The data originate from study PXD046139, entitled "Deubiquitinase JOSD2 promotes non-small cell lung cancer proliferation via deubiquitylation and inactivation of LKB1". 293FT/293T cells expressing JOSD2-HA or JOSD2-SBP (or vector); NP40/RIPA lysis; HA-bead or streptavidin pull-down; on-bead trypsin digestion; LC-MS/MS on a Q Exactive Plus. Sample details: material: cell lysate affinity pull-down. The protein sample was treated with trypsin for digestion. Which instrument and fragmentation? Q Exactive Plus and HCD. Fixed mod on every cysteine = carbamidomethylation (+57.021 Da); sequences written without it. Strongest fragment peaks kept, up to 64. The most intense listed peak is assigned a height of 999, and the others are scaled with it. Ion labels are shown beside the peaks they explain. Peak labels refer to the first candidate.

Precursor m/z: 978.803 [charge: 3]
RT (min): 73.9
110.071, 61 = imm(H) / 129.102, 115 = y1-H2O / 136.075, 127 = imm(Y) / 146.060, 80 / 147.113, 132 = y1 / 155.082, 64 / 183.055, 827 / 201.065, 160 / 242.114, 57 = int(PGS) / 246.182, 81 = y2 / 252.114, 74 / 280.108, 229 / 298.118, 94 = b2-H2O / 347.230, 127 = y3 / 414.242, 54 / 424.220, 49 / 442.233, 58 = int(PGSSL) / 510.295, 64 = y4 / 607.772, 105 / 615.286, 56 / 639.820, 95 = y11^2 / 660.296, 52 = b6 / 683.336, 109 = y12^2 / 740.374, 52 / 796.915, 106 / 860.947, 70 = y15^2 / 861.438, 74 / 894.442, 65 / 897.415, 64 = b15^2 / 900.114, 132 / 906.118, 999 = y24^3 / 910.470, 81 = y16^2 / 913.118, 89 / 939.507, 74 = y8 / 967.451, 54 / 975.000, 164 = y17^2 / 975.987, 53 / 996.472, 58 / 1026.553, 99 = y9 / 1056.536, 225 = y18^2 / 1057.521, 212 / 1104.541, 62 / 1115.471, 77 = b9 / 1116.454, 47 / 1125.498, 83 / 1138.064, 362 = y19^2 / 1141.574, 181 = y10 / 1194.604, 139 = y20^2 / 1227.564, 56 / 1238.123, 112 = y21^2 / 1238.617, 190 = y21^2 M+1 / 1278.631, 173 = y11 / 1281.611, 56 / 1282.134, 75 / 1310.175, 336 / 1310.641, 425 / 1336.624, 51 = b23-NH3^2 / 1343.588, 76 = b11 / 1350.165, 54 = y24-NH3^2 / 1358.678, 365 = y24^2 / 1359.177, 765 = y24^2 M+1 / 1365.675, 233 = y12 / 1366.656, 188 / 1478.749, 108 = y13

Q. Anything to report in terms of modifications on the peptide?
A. Yes, namely dioxidation on W1.

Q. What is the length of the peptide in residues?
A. Its length is 25 residues.

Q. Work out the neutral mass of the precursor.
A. With 1.00728 as the proton mass, (m/z − 1.00728) × 3 = 2933.387 Da.

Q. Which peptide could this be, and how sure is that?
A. W[Dioxidation]PGSSLYYEVEILSHDSTSQLYTVK
P(correct): 90%